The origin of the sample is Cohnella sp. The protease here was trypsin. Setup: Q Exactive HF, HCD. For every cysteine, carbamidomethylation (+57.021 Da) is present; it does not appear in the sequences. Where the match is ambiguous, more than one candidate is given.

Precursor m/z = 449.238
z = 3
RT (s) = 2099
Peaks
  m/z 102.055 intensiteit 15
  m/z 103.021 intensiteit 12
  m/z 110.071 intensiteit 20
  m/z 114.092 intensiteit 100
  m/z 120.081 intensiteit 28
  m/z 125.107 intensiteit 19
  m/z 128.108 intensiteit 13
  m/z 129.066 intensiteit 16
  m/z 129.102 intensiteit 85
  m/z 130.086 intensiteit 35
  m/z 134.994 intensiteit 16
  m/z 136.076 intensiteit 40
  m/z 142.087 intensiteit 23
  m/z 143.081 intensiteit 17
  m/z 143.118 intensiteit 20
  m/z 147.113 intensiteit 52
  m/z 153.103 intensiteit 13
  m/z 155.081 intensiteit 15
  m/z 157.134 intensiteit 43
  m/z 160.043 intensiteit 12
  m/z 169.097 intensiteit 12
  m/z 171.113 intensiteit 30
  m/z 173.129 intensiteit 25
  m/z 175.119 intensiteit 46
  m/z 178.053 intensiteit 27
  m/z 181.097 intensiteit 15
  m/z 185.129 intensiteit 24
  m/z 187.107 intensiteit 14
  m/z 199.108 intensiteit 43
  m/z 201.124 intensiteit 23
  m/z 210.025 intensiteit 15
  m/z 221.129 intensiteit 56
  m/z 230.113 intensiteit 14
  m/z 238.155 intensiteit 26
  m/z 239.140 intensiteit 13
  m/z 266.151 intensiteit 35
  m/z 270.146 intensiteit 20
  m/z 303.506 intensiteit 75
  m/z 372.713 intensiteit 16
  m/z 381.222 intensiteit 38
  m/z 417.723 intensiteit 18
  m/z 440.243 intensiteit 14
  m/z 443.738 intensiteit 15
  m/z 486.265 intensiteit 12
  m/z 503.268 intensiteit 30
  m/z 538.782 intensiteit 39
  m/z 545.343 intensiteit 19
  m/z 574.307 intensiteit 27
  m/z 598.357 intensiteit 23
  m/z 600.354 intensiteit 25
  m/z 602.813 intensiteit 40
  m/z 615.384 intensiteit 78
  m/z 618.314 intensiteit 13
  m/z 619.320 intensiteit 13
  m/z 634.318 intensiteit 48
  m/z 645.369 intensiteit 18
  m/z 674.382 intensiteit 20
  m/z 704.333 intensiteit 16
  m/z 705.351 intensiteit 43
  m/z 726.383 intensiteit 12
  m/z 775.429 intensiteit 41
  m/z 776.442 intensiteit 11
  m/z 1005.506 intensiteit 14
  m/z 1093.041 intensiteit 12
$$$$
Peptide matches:
1) (ac)-VGAATETELKER [more likely than not]
Measured neutral mass: 1344.692 Da
Assigned peaks: {"a1": 114.092, "y1": 175.119, "b2": 199.108, "y6": 775.429, "y11(2+)": 602.813, "y9(2+)": 538.782, "a2": 171.113, "y8(2+)": 503.268, "y10(2+)": 574.307, "b1": 142.087, "b3": 270.146, "y5": 674.382, "y4": 545.343, "b2-H2O": 181.097, "y7-H2O(2+)": 443.738, "immonium E": 102.055, "y8": 1005.506}